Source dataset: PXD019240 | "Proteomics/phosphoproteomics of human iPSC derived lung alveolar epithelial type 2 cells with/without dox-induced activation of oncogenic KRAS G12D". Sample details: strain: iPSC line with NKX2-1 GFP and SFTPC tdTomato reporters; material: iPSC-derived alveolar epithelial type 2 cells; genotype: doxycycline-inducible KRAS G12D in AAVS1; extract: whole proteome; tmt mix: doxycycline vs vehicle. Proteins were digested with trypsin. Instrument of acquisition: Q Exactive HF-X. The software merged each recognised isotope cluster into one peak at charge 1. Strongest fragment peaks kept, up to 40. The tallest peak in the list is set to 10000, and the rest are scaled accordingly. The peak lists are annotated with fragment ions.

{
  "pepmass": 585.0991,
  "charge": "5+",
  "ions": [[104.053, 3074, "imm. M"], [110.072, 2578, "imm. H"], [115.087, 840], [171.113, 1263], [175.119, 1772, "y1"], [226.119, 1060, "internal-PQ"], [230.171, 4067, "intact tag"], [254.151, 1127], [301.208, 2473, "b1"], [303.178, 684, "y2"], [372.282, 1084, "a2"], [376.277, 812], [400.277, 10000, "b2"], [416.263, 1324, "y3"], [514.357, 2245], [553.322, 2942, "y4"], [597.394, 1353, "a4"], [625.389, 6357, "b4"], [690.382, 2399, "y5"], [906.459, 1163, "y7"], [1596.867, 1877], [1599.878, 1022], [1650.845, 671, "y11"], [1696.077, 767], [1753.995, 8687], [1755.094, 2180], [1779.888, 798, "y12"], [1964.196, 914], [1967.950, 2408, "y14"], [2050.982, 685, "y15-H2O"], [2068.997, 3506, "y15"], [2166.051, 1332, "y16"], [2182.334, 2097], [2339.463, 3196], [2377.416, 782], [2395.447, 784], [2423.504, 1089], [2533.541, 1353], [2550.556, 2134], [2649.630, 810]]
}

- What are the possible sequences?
  (tmt)-AVPQMPTGMEK(tmt)EEESEHHLQR (99%)